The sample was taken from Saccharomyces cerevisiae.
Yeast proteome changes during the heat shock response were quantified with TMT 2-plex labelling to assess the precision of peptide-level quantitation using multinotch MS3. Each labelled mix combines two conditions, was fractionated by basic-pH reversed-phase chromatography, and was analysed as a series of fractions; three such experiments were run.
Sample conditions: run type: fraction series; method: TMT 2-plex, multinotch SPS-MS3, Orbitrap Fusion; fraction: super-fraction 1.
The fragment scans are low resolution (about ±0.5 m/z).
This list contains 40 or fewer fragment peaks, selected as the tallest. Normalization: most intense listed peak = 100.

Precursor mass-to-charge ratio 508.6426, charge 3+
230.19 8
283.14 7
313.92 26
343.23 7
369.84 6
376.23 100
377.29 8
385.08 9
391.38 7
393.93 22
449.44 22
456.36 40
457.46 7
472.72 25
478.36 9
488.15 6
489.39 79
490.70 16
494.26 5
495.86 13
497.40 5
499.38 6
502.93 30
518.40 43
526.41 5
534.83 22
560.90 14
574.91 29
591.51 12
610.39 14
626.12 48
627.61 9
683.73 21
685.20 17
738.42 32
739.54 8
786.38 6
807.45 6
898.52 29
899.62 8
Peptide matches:
1. [+229.1629]-ILPGQC[+57.0215]HIK[+229.1629] (confidence 99%)
Modified residues: a TMT 6/10/11-plex tag on the N-terminus, carbamidomethylation on C6 and a TMT 6/10/11-plex tag on K9
Matched intensity: 67%
Protein match: E3 ubiquitin-protein ligase RSP5 (RSP5, P39940)
Protein's organism: Saccharomyces cerevisiae
Observed mass: 1522.906 Da
Peak assignments:
y1 376.23
y2 489.39
y3²⁺ 313.92
y4 786.38
y4²⁺ 393.93
y7²⁺ 534.83
y8²⁺ 591.51
b1 343.23
b2 456.36
b4 610.39
b5 738.42
b5²⁺ 369.84
b6 898.52
b7²⁺ 518.40
b8²⁺ 574.91
precursor-H2O³⁺ 502.93
y1 13C 377.29
b2 13C 457.46
b5 13C 739.54
b6 13C 899.62